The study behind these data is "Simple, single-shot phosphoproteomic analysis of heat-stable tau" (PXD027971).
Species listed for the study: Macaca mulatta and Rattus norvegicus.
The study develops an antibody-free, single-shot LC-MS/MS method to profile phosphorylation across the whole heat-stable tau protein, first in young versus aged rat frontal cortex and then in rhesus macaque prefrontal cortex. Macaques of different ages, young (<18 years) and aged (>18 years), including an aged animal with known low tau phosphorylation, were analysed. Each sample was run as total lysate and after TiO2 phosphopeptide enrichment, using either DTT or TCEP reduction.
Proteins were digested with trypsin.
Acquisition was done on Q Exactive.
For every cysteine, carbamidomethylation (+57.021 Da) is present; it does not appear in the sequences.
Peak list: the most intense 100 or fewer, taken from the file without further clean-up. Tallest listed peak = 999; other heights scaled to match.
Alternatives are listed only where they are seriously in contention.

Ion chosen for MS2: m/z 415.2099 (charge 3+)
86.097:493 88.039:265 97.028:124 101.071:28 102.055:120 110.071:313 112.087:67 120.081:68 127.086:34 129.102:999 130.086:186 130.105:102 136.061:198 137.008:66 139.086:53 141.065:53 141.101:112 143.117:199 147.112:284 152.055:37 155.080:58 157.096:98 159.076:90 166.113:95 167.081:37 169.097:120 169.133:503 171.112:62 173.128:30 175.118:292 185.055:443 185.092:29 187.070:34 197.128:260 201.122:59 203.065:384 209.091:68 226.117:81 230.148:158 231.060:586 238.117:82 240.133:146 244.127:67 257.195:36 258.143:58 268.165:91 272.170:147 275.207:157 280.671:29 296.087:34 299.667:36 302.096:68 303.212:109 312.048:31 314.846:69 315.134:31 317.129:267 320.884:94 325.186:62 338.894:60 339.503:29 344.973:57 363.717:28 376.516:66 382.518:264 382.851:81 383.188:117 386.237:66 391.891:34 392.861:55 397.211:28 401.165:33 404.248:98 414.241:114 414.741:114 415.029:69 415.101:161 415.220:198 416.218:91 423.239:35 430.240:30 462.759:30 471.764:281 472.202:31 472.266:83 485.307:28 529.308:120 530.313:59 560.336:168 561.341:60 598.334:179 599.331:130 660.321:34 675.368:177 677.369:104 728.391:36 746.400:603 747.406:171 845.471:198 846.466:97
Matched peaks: a1 (88.04) | imm(E) (102.06) | y1-H2O (129.10) | y1-NH3 (130.09) | y1-H2O 13C (130.11) | y1 (147.11) | a2 (203.07) | b2 (231.06) | y2-H2O (257.20) | int(APV) (268.17) | y2 (275.21) | y5++ (280.67) | b3 (302.10) | y9+++ (314.85) | int(DAPV) (383.19) | y3-H2O (386.24) | int(DGVE) (401.17) | y3 (404.25) | y8++ (423.24) | y9-H2O++ (462.76) | y9++ (471.76) | y9++ 13C (472.27) | y4-H2O (485.31) | y5 (560.34) | y5 13C (561.34) | y6 (675.37) | y7-H2O (728.39) | y7 (746.40) | y7 13C (747.41) | y8 (845.47)
Match: DDAPVADGVEKK [almost certain]
Modifications: none; Formula: C52H86N14O21; Error: -1.1 ppm; Cleavages seen: 9 of 11; Source protein: Neuromodulin (Gap43, P07936); Location: 70-81; Measured neutral mass: 1242.608 Da; Order taken from the database: G8-V9